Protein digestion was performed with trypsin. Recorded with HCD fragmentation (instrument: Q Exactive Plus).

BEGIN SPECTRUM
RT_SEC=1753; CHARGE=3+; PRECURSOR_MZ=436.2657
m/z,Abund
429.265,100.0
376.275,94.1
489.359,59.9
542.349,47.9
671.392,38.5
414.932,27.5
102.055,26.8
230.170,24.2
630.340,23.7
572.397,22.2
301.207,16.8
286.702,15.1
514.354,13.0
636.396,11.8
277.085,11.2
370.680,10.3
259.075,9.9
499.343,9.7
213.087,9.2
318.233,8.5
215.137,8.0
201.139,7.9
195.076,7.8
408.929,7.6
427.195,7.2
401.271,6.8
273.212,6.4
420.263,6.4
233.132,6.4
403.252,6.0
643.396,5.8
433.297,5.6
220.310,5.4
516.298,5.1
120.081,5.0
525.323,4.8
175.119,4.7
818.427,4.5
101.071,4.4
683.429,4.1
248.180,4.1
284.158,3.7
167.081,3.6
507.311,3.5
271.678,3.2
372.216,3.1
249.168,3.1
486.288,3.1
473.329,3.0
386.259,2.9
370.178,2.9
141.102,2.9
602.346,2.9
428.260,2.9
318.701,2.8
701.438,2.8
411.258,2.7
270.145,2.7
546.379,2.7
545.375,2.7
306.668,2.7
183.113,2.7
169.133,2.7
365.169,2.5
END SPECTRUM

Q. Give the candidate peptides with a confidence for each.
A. [TMT6plex]-AQLEM[Oxidation]LK[TMT6plex]
Estimated probability: 99%
Could also be: none

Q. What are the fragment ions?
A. 101.071 = Q immonium, 102.055 = E immonium, 230.170 = tag ion, 259.075 = EM[Oxidation]-H2O internal, 273.212 = a1, 277.085 = EM[Oxidation] internal, 286.702 = y3-CH4SO 2+, 301.207 = b1, 318.701 = y3 2+, 376.275 = y1, 401.271 = a2, 411.258 = b2-H2O, 414.932 = precursor-CH4SO 3+, 429.265 = b2, 489.359 = y2, 514.354 = a3, 525.323 = b3-NH3, 542.349 = b3, 572.397 = y3-CH4SO, 636.396 = y3, 643.396 = a4, 671.392 = b4, 701.438 = y4-CH4SO, 818.427 = b5